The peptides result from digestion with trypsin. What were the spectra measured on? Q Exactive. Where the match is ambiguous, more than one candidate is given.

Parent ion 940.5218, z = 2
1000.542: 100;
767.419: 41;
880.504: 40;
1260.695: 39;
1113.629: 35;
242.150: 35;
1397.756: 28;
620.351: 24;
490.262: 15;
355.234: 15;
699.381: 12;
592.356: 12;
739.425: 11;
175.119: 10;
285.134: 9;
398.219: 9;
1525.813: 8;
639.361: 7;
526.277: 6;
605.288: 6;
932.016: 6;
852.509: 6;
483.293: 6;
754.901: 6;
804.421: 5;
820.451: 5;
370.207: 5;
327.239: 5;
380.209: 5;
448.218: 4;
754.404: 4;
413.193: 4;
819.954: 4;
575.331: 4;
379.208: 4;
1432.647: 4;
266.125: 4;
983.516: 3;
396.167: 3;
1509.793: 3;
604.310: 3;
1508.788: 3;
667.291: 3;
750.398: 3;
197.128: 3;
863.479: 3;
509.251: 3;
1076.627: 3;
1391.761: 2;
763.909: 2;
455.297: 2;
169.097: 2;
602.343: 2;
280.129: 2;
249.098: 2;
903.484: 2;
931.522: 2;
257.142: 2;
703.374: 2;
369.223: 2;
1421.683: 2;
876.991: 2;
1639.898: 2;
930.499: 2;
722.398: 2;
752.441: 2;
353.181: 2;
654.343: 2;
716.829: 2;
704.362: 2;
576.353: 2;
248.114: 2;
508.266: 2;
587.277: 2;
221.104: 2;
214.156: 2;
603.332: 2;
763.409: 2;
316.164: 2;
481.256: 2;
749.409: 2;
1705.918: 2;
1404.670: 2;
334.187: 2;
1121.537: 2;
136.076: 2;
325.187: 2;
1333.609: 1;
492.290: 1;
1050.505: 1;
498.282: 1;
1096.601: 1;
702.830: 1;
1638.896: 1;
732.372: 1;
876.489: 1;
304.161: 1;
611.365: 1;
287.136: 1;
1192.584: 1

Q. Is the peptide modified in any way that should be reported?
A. No modifications to list.

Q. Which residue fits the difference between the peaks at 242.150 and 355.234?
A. The residue matching the gap of 113.084 is leucine or isoleucine (L/I), residue mass 113.084.

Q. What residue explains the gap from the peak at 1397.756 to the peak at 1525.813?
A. gap=128.057; residue=glutamine (Q); residue mass=128.059

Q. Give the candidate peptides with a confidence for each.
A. GAILQHFIPVTVNSVER
How sure: almost certain

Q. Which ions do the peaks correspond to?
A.
175.119,y1 +R
304.161,y2 +E
490.262,y4 +SV
604.310,y5 +N
703.374,y6 +V
804.421,y7 +T
903.484,y8 +V
1000.542,y9 +P
1113.629,y10 +I
1260.695,y11 +F
1397.756,y12 +H
699.381,y12++
1525.813,y13 +Q
763.409,y13++
1638.896,y14 +L
819.954,y14++
876.489,y15++ +I
242.150,b3 +GAI
355.234,b4 +L
483.293,b5 +Q
620.351,b6 +H
767.419,b7 +F
880.504,b8 +I
1076.627,b10 +PV
1705.918,b16
287.136,y2-NH3
587.277,y5-NH3
983.516,y9-NH3
1096.601,y10-NH3
1508.788,y13-NH3
754.404,y13-H2O++
754.901,y13-NH3++
602.343,b6-H2O
749.409,b7-H2O
750.398,b7-NH3
863.479,b8-NH3
214.156,a3
327.239,a4
455.297,a5
592.356,a6
739.425,a7
852.509,a8
931.522,prec-H2O++
932.016,prec-NH3++
197.128,internal PV
257.142,internal HF-CO
266.125,internal QH
285.134,internal HF
379.208,internal LQH
398.219,internal HFI
413.193,internal QHF
492.290,internal ILQH
526.277,internal LQHF
763.909,y13++ iso1
820.451,y14++ iso1
876.991,y15++ iso1
1509.793,y13-NH3 iso1
1639.898,y14 iso1

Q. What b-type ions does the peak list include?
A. b3, b4, b5, b6, b7, b8, b10 and b16.

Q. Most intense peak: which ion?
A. That's y9 at m/z 1000.542, in other words the last 9 residues (PVTVNSVER), charge 1+.